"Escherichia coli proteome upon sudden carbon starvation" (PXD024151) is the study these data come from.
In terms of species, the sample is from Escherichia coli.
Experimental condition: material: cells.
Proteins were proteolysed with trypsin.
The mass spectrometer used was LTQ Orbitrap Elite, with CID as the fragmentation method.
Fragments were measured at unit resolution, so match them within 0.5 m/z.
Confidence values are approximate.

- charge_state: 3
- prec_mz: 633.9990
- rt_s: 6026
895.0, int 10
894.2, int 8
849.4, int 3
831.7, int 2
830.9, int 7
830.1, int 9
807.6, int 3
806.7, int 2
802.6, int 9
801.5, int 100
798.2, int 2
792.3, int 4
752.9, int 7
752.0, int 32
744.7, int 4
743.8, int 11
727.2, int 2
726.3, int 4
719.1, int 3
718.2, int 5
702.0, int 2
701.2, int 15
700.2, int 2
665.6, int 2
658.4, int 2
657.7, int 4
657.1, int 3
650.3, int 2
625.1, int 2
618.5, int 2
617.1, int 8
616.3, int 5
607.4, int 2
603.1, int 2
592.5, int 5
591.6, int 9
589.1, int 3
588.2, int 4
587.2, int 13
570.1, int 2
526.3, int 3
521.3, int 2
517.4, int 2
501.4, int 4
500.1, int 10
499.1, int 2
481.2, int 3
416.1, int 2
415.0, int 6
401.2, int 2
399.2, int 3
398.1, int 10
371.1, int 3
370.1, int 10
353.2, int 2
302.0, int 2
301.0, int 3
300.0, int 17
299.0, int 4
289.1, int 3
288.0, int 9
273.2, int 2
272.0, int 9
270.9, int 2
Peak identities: 801.5 (y14++); 752.0 (y13++); 587.2 (y5); 500.1 (y4); 370.1 (a5); 398.1 (b5); 830.1 (y15++); 591.6 (b12++ or y16+++); 288.0 (y2); 718.2 (y6); 588.2 (y5 iso1); 726.3 (b8); 299.0 (b4); 526.3 (b11++); 399.2 (b5 iso1); 719.1 (y6 iso1); 849.4 (y7); 665.6 (y11++); 499.1 (b6); 727.2 (b8 iso1)
Possible identities:
#1 AGLGVTARPVEMMSPDLR	near certain
Elemental formula: C80H138N24O25S2
Precursor mass error: +2.4 ppm
Share of listed intensity explained: 55%
Taxon: Escherichia coli
Measured neutral mass: 1898.975 Da
Order not fixed by the main ion series: A1-L3, P9-E11, P15-D16, L17-R18